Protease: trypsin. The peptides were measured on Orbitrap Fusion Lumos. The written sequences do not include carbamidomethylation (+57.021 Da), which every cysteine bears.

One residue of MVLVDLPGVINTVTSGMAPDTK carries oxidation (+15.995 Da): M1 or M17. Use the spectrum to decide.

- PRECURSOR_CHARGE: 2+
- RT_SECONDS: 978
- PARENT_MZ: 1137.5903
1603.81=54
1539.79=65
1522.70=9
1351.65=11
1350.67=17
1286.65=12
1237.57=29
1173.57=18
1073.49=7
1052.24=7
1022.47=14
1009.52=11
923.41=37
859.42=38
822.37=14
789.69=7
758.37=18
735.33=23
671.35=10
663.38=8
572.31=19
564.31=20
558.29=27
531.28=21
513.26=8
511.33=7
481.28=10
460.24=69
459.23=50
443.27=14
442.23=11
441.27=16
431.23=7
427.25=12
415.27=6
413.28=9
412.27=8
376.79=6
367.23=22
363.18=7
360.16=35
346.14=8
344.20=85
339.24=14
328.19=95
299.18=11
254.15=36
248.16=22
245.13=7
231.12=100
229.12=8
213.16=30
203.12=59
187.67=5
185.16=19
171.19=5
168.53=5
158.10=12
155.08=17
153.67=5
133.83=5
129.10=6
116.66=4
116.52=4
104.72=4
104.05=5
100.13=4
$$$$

Judged by b_2+ at 231.12, b_3+ at 344.20 and y_16+ at 1603.81, the fit is to M17 and not to M1. The modification lies on M17, hence MVLVDLPGVINTVTSGM[Oxidation]APDTK.

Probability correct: 99%
Fragment assignments: 231.12 b_2+ | 328.19 internal-LVD | 344.20 b_3+ | 460.24 y_4+ | 1539.79 y_16-CH4SO+ | 203.12 a_2+ | 1603.81 y_16+ | 859.42 y_9-CH4SO+ | 923.41 y_9+ | 254.15 internal-PGV | 213.16 internal-VL | 1237.57 y_12+ | 558.29 b_5+ | 735.33 y_7+ | 367.23 internal-LPGV | 248.16 y_2+ | 531.28 y_5+ | 185.16 internal-VL-CO | 758.37 y_8-CH4SO+ | 1173.57 y_12-CH4SO+ | 155.08 internal-PG | 441.27 internal-LVDL | 822.37 y_8+ | 443.27 b_4+ | 427.25 internal-VLVD | 1286.65 y_13-CH4SO+ | 442.23 y_4-H2O+ | 481.28 internal-PGVIN | 513.26 y_5-H2O+ | 229.12 internal-DL | 363.18 y_3+ | 129.10 y_1-H2O+ | 415.27 a_4+ | 104.05 immonium M